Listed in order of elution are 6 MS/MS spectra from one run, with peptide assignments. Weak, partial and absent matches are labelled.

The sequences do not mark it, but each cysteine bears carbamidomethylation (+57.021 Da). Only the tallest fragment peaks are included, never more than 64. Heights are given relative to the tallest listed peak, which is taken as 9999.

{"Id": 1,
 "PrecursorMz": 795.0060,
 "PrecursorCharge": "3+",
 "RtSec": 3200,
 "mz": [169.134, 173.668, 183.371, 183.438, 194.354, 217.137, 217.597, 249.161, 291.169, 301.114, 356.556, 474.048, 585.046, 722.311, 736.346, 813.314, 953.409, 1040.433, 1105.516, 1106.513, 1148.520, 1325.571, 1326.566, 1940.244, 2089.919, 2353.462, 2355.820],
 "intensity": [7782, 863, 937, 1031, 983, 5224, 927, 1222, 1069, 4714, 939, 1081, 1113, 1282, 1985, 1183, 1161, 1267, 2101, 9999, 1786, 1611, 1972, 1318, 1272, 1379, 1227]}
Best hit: LMMTEAEHNPSTSGCSSEQSAK at M+1
Confidence: uncertain
Not ruled out: -
Annotated peaks: 217.137: a2 | 736.346: y7 | 953.409: y9 | 1040.433: y10 | 1325.571: y13 | 1326.566: y13 13C

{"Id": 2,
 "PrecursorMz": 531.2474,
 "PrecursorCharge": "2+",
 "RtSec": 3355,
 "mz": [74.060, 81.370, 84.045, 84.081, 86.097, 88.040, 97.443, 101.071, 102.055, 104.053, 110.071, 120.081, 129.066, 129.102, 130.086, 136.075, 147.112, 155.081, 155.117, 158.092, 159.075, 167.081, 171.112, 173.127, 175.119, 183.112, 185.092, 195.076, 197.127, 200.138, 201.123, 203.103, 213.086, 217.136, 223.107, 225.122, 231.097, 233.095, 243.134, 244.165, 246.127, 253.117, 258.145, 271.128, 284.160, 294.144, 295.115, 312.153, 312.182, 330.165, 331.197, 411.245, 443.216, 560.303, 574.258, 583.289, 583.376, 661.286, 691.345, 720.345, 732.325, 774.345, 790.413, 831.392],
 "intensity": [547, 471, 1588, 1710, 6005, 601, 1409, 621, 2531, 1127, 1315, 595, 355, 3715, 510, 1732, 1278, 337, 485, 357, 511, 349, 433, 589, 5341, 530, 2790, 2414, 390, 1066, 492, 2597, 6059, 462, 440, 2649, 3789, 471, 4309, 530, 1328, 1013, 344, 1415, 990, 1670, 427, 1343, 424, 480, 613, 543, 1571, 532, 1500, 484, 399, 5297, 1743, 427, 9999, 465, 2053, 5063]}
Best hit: [Acetyl]-STVASMMHR
Confidence: favoured
Not ruled out: -
Annotated peaks: 74.060: imm. T | 102.055: a1 | 104.053: imm. M | 110.071: imm. H | 158.092: y1-NH3 | 159.075: int. AS | 171.112: int. VA | 173.127: int. TV-CO | 175.119: y1 | 183.112: int. TV-H2O | 201.123: int. TV | 203.103: a2 | 213.086: b2-H2O | 231.097: b2 | 258.145: int. VAS | 312.153: b3-H2O | 330.165: b3 | 443.216: y3 | 574.258: y4 | 661.286: y5 | 732.325: y6 | 831.392: y7

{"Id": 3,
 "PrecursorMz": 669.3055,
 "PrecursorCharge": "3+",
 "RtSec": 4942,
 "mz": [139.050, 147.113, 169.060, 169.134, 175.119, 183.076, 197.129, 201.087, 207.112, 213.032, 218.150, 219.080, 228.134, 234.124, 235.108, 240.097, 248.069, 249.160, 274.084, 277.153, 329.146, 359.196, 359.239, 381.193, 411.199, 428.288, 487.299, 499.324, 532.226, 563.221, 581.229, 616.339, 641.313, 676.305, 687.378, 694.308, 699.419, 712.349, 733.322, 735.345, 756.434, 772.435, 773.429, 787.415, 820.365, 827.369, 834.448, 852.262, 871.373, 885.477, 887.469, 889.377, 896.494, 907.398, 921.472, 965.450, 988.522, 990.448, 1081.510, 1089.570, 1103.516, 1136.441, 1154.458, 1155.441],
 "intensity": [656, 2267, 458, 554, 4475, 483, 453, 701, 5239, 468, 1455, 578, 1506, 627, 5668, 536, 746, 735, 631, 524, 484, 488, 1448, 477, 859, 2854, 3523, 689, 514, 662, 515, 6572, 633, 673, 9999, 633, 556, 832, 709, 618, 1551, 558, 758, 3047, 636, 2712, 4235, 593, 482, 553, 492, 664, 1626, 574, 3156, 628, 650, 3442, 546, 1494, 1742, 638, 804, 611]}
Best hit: Q[Deamidated]GQEHIGSSCSFAEQALR
Confidence: favoured
Not ruled out: QGQ[Deamidated]EHIGSSCSFAEQALR (outside chance)
The peaks do not settle the modification site.
Annotated peaks, assuming the first: 169.060: b2-H2O | 175.119: y1 | 183.076: int. AE-H2O | 201.087: int. AE | 207.112: int. SF-CO | 235.108: int. SF | 248.069: int. SC | 329.146: int. AEQ | 359.239: y3 | 487.299: y4 | 563.221: b5-H2O | 581.229: b5 | 616.339: y5 | 676.305: b6-H2O | 687.378: y6 | 694.308: b6 | 733.322: b7-H2O | 820.365: b8-H2O | 834.448: y7 | 907.398: b9-H2O | 921.472: y8 | 1081.510: y9 | 1154.458: b11-H2O | 1155.441: b11-NH3

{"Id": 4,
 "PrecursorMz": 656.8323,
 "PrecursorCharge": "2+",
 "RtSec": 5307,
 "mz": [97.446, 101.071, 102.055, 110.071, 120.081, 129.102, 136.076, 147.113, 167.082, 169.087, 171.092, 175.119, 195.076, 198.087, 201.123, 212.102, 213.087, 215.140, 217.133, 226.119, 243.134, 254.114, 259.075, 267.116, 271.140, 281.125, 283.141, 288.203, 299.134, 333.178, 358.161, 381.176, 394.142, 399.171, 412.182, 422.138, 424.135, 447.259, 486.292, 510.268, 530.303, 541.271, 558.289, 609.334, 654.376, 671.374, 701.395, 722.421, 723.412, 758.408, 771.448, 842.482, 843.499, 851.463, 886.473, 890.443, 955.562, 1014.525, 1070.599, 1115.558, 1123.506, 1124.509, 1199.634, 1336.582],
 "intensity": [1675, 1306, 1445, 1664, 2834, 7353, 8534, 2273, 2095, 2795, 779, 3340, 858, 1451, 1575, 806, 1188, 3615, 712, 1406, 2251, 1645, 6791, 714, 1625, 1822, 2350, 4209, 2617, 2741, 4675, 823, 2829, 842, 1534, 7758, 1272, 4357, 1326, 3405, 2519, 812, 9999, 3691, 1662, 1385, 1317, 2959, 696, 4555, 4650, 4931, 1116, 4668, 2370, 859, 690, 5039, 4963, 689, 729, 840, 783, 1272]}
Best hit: [Delta:H(2)C(2)]-NGTYELVYTAR
Confidence: favoured
Not ruled out: -
Annotated peaks: 102.055: imm. E | 136.076: imm. Y | 175.119: y1 | 198.087: b2 | 271.140: a3 | 281.125: b3-H2O | 299.134: b3 | 510.268: y4 | 558.289: y9++ | 609.334: y5 | 722.421: y6 | 851.463: y7 | 1014.525: y8

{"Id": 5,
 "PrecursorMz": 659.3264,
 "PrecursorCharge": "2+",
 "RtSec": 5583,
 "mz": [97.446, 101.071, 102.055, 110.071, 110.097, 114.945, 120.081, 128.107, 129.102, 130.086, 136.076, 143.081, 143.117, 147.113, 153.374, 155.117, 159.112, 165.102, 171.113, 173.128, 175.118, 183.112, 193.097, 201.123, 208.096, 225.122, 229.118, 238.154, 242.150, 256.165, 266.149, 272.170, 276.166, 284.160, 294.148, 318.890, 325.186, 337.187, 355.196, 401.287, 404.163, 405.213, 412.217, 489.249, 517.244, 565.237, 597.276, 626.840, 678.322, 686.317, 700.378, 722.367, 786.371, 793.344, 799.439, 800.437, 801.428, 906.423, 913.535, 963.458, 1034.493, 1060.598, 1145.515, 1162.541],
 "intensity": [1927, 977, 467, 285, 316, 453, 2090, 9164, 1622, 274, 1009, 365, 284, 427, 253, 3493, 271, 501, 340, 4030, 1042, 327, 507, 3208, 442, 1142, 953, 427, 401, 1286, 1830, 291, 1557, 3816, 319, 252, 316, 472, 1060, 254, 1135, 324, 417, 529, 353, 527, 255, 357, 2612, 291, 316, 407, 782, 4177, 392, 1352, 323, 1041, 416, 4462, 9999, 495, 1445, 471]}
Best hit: [Acetyl]-LQAGIDLCETR
Confidence: probable
Not ruled out: -
PTMs: acetylation on the N-terminus
Mass error: -0.9 ppm
Annotated peaks: 101.071: imm. Q | 102.055: imm. E | 128.107: a1 | 143.117: int. GI-CO | 171.113: int. GI | 175.118: y1 | 201.123: int. ID-CO | 229.118: int. ID | 242.150: int. AGI | 256.165: a2 | 266.149: b2-H2O | 276.166: y2 | 284.160: b2 | 337.187: b3-H2O | 355.196: b3 | 405.213: y3 | 412.217: b4 | 565.237: y4 | 678.322: y5 | 793.344: y6 | 906.423: y7 | 963.458: y8 | 1034.493: y9 | 1145.515: y10-NH3 | 1162.541: y10

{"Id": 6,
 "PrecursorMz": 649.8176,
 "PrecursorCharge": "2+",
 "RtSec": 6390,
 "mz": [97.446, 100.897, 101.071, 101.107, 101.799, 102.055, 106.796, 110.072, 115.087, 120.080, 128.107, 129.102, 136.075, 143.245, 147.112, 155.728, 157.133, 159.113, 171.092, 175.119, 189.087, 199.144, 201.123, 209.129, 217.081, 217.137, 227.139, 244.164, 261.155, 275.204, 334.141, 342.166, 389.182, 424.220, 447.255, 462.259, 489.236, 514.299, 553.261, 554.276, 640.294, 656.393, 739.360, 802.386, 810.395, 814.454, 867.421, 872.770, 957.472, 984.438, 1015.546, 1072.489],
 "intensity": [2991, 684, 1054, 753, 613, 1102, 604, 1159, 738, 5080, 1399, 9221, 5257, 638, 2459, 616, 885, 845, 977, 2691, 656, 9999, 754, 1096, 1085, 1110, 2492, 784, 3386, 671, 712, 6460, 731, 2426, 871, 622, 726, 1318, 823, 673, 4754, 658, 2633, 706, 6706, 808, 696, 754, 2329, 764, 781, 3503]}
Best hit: [Acetyl]-ALDFAVSEYNK
Confidence: favoured
Not ruled out: -
Annotated peaks: 101.107: imm. K | 102.055: imm. E | 120.080: imm. F | 129.102: y1-H2O | 136.075: imm. Y | 147.112: y1 | 189.087: int. SE-CO | 199.144: a2 | 209.129: b2-H2O | 217.081: int. SE | 227.139: b2 | 261.155: y2 | 334.141: int. DFA | 342.166: b3 | 424.220: y3 | 489.236: b4 | 553.261: y4 | 640.294: y5 | 739.360: y6 | 810.395: y7 | 957.472: y8 | 1072.489: y9

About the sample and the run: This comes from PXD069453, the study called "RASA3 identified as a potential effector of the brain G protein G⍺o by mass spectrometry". Derived from Mus musculus. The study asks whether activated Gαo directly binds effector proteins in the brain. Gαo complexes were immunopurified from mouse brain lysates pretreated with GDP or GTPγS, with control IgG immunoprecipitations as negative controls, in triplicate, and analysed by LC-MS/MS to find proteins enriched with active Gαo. Sample conditions: material: whole brain lysate immunoprecipitate; treatment: control IgG IP; extract: gel plug in-gel tryptic digest. The peptides come from proteins digested with trypsin. Measured on Q Exactive Plus (HCD).